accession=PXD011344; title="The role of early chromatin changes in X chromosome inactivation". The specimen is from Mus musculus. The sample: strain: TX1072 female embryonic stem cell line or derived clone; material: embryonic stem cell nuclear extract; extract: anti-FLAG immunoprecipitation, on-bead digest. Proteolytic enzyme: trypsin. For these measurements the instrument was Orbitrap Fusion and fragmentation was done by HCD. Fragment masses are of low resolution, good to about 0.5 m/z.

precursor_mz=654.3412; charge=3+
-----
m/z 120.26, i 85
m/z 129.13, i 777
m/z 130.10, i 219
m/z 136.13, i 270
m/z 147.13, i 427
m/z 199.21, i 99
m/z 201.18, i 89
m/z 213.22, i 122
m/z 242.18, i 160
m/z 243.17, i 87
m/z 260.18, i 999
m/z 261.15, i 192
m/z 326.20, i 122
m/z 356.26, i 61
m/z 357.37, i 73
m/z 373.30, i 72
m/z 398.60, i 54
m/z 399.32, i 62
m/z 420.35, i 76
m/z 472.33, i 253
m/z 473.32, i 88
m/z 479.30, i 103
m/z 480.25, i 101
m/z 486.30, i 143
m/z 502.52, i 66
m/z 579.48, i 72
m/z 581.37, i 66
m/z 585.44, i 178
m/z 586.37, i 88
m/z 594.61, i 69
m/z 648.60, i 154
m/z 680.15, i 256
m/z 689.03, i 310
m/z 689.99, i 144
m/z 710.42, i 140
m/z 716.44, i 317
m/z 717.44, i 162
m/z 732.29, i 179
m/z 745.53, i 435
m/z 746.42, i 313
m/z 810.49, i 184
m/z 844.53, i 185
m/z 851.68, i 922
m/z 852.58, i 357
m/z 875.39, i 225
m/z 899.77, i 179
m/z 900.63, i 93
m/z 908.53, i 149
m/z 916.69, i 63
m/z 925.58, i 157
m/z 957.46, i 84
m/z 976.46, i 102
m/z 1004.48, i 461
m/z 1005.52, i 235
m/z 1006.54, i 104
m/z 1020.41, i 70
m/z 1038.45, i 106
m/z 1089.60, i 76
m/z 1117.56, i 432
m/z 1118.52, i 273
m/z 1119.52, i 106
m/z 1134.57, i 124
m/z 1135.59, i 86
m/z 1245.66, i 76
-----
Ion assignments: 147.13 (y1 +K), 260.18 (y2 +L), 472.33 (y4 +PD), 585.44 (y5 +L), 716.44 (y6 +M), 844.53 (y7 +K), 479.30 (y8(2+) +L), 486.30 (b4), 875.39 (b7 +MEE), 1004.48 (b8 +E), 1117.56 (b9 +L), 1245.66 (b10 +K), 689.03 (b11(2+) +M), 745.53 (b12(2+) +L), 851.68 (b14(2+) +PD), 1089.60 (a9), 129.13 (a1 or y1-H2O), 242.18 (y2-H2O or a2), 648.60 (precursor-H2O(3+)), 473.32 (y4+i), 586.37 (y5+i), 717.44 (y6+i), 1005.52 (b8+i), 1118.52 (b9+i)
Peptide call: RISEMEEELKMLPDLK
Confidence in the match: 99%
PTMs: none | Theoretical neutral mass: 1960.0009 Da | Bonds covered: 9 of 15 | From protein: Protein phosphatase 1 regulatory subunit 12A (Ppp1r12a, Q9DBR7)